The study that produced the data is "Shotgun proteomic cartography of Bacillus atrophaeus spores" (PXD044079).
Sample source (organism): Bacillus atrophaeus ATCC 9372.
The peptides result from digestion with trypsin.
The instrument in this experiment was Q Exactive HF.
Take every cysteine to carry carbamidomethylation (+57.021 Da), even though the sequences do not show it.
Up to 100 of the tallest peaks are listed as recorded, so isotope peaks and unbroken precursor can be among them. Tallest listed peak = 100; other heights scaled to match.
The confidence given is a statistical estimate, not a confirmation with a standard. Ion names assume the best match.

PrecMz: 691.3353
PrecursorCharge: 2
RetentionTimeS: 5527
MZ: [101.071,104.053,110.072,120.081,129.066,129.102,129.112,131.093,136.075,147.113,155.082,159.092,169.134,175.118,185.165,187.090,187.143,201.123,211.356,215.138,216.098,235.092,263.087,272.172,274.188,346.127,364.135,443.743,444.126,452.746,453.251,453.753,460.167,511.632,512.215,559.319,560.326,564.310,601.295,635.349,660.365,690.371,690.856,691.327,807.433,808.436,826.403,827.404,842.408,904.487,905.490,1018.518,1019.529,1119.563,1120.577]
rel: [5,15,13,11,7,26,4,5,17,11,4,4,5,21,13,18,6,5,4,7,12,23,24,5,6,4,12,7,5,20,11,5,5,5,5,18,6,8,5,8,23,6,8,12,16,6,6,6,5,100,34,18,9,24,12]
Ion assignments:
  175.12 y1+ +R
  274.19 y2+ +V
  559.32 y5+ +GEV
  660.37 y6+ +T
  807.43 y7+ +F
  904.49 y8+ +P
  452.75 y8++
  1018.52 y9+ +N
  1119.56 y10+ +T
  263.09 b2+ +MM
  364.14 b3+ +T
  443.74 y8-H2O++
  346.13 b3-H2O+
  460.17 b4-H2O+
  235.09 a2+
  691.33 p++
  216.10 int. TN
  104.05 imm(M)
  120.08 imm(F)
  129.11 imm(R)
  453.25 y8++ isotope
  453.75 y8++ 2nd isotope
  560.33 y5+ isotope
  808.44 y7+ isotope
  905.49 y8+ isotope
  1019.53 y9+ isotope
Best candidate: MMTNPFTGEVVR [99%]
Elemental formula: C59H96N16O18S2
Precursor error: +2.2 ppm
Backbone bonds with an ion: 8 of 11
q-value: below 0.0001
Protein's organism: Bacillus atrophaeus
Measured neutral mass: 1380.656 Da